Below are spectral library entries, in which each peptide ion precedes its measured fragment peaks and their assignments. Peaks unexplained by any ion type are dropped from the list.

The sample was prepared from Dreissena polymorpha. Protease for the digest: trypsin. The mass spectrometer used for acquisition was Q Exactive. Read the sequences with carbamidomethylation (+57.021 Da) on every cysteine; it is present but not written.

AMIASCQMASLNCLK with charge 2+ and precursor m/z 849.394
129.102 46 y1-H2O
130.086 15 y1-NH3
147.113 18 y1
157.133 6 internal IA-CO
175.090 45 a2
185.129 14 internal IA
201.124 7 internal SL
203.085 100 b2
260.196 6 y2
275.079 6 internal NC
289.097 15 internal CQ
316.169 64 b3
387.204 6 b4
420.228 26 y3
517.242 8 y4-NH3
534.270 53 y4
647.358 25 y5
734.387 59 y6
805.428 56 y7
936.464 54 y8
1047.496 20 y9-NH3
1064.528 26 y9
1224.552 23 y10
1294.562 6 y11-NH3
1311.592 50 y11
1365.583 7 y12-NH3
1382.617 41 y12
P(correct): 99%

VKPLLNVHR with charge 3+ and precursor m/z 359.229
84.081 32 imm K-NH3
86.097 100 imm L/I
110.071 11 imm H
112.087 4 imm R-NH3
158.092 5 y1-NH3
175.119 37 y1
211.144 19 b2-NH3
295.151 4 y2-NH3
312.177 7 y2
411.246 5 y3
424.758 3 y7 2+
508.263 3 y4-NH3
525.289 18 y4
621.348 4 y5-NH3
638.373 34 y5
751.457 18 y6
P(correct): 98%

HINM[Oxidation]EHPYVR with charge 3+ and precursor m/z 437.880
102.055 5 imm E
110.072 100 imm H
136.076 5 imm Y
175.119 18 y1
223.156 21 a2
233.129 5 internal PY-CO
251.150 14 b2
261.122 5 internal PY
267.656 14 y4 2+
274.187 4 y2
336.185 3 y5 2+
347.181 4 b3-H2O
365.193 3 b3
416.550 6 p-CH4SO 3+
448.230 4 b4-CH4SO
499.245 5 y8-CH4SO 2+
517.273 4 y4-NH3
531.246 3 y8 2+
534.303 53 y4
577.273 7 b5-CH4SO
641.274 4 b5
671.362 8 y5
800.401 4 y6
P(correct): 99%

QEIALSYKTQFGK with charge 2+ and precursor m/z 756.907
129.102 100 y1-H2O
130.087 40 y1-NH3
147.113 54 y1
204.135 24 y2
230.114 40 a2
240.098 37 b2-H2O
258.108 64 b2
351.202 25 y3
354.166 59 b3-NH3
371.193 31 b3
424.222 22 b4-H2O
425.203 36 b4-NH3
580.310 33 y5
747.905 22 p-H2O 2+
748.402 32 p-H2O 2+ isotope
871.468 24 y7
958.501 71 y8
1071.582 36 y9
1142.619 41 y10
P(correct): 99%